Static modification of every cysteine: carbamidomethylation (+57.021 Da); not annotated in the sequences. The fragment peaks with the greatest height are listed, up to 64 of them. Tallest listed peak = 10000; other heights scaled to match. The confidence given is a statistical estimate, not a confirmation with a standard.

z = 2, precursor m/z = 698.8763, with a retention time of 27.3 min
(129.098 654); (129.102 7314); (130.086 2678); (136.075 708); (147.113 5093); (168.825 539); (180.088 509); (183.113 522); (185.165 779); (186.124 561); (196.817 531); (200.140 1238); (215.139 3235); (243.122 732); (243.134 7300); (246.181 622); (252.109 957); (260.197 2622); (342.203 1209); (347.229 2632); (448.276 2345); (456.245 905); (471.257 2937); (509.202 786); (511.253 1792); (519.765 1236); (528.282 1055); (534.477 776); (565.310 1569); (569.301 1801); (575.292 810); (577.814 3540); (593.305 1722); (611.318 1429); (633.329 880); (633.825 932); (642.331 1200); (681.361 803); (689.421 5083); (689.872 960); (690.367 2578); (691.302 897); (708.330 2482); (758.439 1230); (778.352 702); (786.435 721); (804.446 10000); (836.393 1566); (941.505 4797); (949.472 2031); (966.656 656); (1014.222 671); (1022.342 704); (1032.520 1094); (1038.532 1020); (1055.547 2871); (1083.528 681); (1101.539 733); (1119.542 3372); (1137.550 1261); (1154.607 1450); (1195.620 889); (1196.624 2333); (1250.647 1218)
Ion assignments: 147.113 = y1 +K | 260.197 = y2 +L | 347.229 = y3 +S | 448.276 = y4 +T | 689.421 = y7 +GAL | 804.446 = y8 +N(+0.98) | 941.505 = y9 +H | 471.257 = y9++ | 1055.547 = y10 +N | 528.282 = y10++ | 1154.607 = y11 +V | 577.814 = y11++ | 642.331 = y12++ +E | 243.134 = b2 +LE | 342.203 = b3 +V | 456.245 = b4 +N | 593.305 = b5 +H | 708.330 = b6 +N(+0.98) | 836.393 = b8 +GA | 949.472 = b9 +L | 1137.550 = b11 +TS | 1250.647 = b12 +L | 129.102 = y1-H2O | 130.086 = y1-NH3 | 786.435 = y8-H2O | 519.765 = y10-NH3++ | 569.301 = y11-NH3++ | 633.329 = y12-H2O++ | 633.825 = y12-NH3++ | 575.292 = b5-H2O | 691.302 = b6-NH3 | 1032.520 = b10-H2O | 1119.542 = b11-H2O | 215.139 = a2 | 565.310 = a5 | 689.872 = parent-H2O++ | 690.367 = parent-NH3++ | 252.109 = internal NH
Rank 1: LEVNHN(+0.98)GALTSLK (very strong, 99%)
Monoisotopic mass: 1395.7358 Da
Precursor mass error: +1.6 ppm
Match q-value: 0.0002
Source protein: Secretion system C-terminal sorting domain-containing protein (Fjoh_1188, A5FKP5)
Location: 403-415
Protein's organism: Flavobacterium johnsoniae
Observed mass: 1395.738 Da
Order not shown by the fragments: G7-A8

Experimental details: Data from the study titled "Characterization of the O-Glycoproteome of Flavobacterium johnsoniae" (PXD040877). The sample was obtained from Flavobacterium johnsoniae UW101. Conditions of this sample: strain: UW101; extract: SDS-PAGE gel bands, trypsin digest. Digest: trypsin. Instrument: Orbitrap Fusion Lumos.